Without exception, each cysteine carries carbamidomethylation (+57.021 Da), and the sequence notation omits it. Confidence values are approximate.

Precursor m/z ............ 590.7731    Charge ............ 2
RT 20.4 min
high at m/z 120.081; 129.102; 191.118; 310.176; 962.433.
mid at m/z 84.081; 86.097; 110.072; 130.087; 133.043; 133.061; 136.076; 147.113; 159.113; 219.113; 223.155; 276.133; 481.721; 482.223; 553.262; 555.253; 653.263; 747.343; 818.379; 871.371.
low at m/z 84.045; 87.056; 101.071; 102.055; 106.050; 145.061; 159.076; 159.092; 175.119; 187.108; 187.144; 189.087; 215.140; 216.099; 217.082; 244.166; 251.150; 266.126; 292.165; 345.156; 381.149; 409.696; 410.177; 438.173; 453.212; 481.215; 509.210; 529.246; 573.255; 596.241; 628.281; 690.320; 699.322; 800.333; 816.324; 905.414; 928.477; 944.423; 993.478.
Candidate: AFGSAGHAGDYK (confident, 99%)
Modifications: none; Molecular formula: C52H73N15O17; Monoisotopic mass: 1179.5309 Da; Matched intensity: 75%; From protein: Fructose-bisphosphate aldolase (fba, A8B2U2); Residues: 300-311; Species: Giardia intestinalis; Measured neutral mass: 1179.532 Da; Order not shown by the fragments: G9-D10
Assigned peaks: Imm-K-NH3 (84.08); Imm-H (110.07); Imm-F (120.08); y1-H2O (129.10); y1-NH3 (130.09); Imm-Y (136.08); internal GS (145.06); y1 (147.11); internal SA (159.08); a2 (191.12); internal GSA (216.10); b2 (219.11); internal AGH (266.13); b3 (276.13); y2-H2O (292.17); y2 (310.18); b4-H2O (345.16); internal HAGD (381.15); y8(2+) (409.70); y9(2+) (453.21); y10(2+) (481.72); y4 (482.22); y5 (553.26); y11(2+) (555.25); b7 (628.28); y6 (690.32); b8 (699.32); y7 (747.34); y8 (818.38); b10 (871.37); y9 (905.41); y10-H2O (944.42); y10 (962.43)

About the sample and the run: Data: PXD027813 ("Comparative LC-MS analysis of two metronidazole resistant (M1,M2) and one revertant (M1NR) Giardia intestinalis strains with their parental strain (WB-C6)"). Sampled organism(s): Giardia lamblia ATCC 50803. Conditions of this sample: material: trophozoite cells; medium: TYI-S-33; strain: WB-C6; genotype: parental, metronidazole sensitive. Digestion: trypsin. The instrument was Q Exactive Plus, and the fragmentation method was HCD.